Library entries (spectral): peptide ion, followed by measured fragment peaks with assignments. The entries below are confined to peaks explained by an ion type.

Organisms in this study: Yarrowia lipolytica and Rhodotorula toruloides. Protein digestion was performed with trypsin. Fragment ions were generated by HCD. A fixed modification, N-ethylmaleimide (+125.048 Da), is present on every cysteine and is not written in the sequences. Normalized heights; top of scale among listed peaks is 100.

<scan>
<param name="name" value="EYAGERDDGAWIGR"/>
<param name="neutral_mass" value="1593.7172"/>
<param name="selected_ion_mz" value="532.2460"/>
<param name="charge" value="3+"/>
<m_z>136.07 159.09 175.12 187.07 232.14 258.11 265.12 275.10 345.22 346.14 523.27 616.29 642.81 651.81 659.36 975.38 1046.42</m_z>
<relInt>16 25 10 19 18 31 18 12 26 9 15 81 11 100 9 18 22</relInt>
<ion>"imm Y" "imm W" "y1+" "int GE" "y2+" "int AGE" "a2+" "b2-H2O+" "y3+" "b3-H2O+" "y9++" "y11++" "y12-H2O++" "y12++" "y6+" "b9-H2O+" "b10-H2O+"</ion>
</scan>
How sure: 99%

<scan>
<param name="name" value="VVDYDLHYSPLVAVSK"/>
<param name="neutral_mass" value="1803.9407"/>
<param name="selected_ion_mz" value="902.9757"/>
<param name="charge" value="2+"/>
<m_z>110.07 129.10 147.11 171.15 199.14 216.13 234.14 314.17 333.21 394.12 404.25 550.81 592.26 595.28 651.83 701.36 713.46 736.87 746.39 800.49 803.91 814.41 842.40 893.97 963.55 1005.47 1092.50 1100.61 1213.70 1302.64 1328.73 1373.70 1401.71 1472.74 1571.81</m_z>
<relInt>16 25 20 31 26 22 97 31 36 17 57 33 32 18 22 19 35 15 33 63 44 30 60 28 98 49 56 100 24 60 19 15 47 79 36</relInt>
<ion>"imm H" "y1-H2O+" "y1+" "a2+" "b2+" "y2-H2O+" "y2+" "b3+" "y3+" "int DYD" "y4+" "y10++" "b5+" "b10++" "b11++" "b12++" "y7+" "b13++" "y13++" "y8+" "y14++" "a7+" "b7+" "precursor-H2O++" "y9+" "b8+" "b9+" "y10+" "y11+" "b11+" "y12+" "a12+" "b12+" "b13+" "b14+"</ion>
</scan>
How sure: 99%

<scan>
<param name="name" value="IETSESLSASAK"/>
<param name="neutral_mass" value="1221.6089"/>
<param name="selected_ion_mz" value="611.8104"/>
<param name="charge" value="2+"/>
<m_z>129.10 147.11 215.14 243.13 305.18 463.25 602.81 663.37 792.41 879.44 962.47 980.49 1109.53</m_z>
<relInt>7 8 55 38 13 20 12 22 14 27 13 100 22</relInt>
<ion>"y1-H2O+" "y1+" "a2+" "b2+" "y3+" "y5+" "precursor-H2O++" "y7+" "y8+" "y9+" "y10-H2O+" "y10+" "y11+"</ion>
</scan>
How sure: 99%